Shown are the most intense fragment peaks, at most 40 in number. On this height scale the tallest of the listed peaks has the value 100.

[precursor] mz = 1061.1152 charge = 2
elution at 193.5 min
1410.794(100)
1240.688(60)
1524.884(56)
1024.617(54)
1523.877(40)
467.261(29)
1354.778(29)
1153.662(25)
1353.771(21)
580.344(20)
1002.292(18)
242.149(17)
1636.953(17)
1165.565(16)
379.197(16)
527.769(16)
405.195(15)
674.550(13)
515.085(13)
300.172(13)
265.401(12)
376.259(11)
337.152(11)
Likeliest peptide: SVGIGALLGLSEPVGEALAVLR (prob. 90%)
Modifications: none | Calculated mass: 2120.2205 Da | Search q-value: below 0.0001 | Protein match: ThiH protein (thiH, Q8KEJ2) | Measured neutral mass: 2120.216 Da
Peak annotations:
1410.794(100) [y14]
1240.688(60) [y12]
1524.884(56) [y15 13C]
1024.617(54) [y10]
1523.877(40) [y15]
467.261(29) [b6-H2O]
1354.778(29) [y13 13C]
1153.662(25) [y11]
1353.771(21) [y13]
580.344(20) [b7-H2O]
1002.292(18) [?]
242.149(17) [internal IGA]
1636.953(17) [y16]
1165.565(16) [?]
379.197(16) [?]
527.769(16) [?]
405.195(15) [?]
674.550(13) [?]
515.085(13) [?]
300.172(13) [?]
265.401(12) [?]
376.259(11) [?]
337.152(11) [?]

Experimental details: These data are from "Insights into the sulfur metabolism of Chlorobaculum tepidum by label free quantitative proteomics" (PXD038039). The sample is from Chlorobaculum tepidum TLS. Recorded for this sample: material: whole cell lysate; time: 40 hours post incubation. Proteins were proteolysed with trypsin. Ion dissociation was performed by HCD.